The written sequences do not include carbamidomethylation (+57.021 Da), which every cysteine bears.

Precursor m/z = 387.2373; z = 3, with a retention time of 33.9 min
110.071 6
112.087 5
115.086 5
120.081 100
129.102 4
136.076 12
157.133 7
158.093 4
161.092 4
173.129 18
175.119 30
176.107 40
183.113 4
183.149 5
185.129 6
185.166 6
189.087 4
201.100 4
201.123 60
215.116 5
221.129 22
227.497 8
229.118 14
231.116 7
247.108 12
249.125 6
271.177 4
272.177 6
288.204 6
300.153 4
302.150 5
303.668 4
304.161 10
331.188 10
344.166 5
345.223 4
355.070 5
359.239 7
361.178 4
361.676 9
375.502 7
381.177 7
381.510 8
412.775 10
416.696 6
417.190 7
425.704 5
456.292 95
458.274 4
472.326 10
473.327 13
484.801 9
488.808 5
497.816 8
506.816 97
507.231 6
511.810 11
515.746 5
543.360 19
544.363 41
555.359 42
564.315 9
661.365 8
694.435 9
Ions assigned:
- imm F, 120.081
- y9²⁺, 506.816
- y8²⁺, 456.292
- int. SL, 201.123
- y5, 555.359
- y1, 175.119
- a2, 221.129
- int. SL-CO, 173.129
- y7²⁺, 412.775
- y6-NH3, 694.435
- y9-H2O²⁺, 497.816
- b2-H2O, 231.116
- b2, 249.125
- y2-NH3, 215.116
- imm R-NH3, 112.087
- int. SL-H2O, 183.113
- y1-NH3, 158.093
- int. TS-CO, 161.092
- int. TS, 189.087
- y3, 345.223
- int. TSLR, 458.274
Candidates:
  FTSLRPLLGR (confidence 0.99)
Error: +2.4 ppm; Matched intensity: 58%; Species: Bos taurus; Neutral mass: 1158.690 Da; Residues the ladder does not order: L4-R5, P6-L7, L8-G9

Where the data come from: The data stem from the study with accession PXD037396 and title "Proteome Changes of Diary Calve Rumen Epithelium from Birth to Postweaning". The biological material was derived from Bos taurus. Conditions of this sample: strain: Holstein; material: rumen epithelium. Digestion protease: trypsin. Setup: Q Exactive HF, HCD.